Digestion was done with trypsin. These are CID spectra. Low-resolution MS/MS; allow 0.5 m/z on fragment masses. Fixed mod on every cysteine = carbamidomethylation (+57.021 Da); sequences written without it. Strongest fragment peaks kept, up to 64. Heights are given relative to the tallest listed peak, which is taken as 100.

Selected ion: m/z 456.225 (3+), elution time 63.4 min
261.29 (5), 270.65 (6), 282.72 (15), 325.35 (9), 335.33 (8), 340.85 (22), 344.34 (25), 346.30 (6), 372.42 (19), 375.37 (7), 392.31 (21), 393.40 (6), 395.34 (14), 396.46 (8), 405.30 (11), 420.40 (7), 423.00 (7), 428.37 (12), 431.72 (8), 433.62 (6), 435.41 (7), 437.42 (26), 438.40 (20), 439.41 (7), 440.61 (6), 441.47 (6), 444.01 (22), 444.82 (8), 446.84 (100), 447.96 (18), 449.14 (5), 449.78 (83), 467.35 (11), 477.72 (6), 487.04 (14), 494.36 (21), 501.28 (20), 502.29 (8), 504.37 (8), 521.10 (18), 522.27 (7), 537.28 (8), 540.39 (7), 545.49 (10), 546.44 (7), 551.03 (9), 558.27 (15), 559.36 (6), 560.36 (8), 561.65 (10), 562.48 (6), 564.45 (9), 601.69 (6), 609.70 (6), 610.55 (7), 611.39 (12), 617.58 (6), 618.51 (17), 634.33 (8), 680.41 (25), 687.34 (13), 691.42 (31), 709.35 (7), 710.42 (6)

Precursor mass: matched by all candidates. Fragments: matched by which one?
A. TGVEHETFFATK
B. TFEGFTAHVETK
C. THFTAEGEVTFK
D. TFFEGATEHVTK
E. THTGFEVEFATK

C = THFTAEGEVTFK. Count of matched b and y ions: 2 for A, 5 for B, 15 for C, 5 for D and 3 for E.

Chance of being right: 0.99
Peak identities:
335.33,b6-H2O++
340.85,y6++
344.34,b6++
395.34,y3
405.30,y7++
428.37,b8-H2O++
437.42,b8++
487.04,b9++
494.36,y4
537.28,b10++
558.27,b5
559.36,b5 M+1
680.41,y6
687.34,b6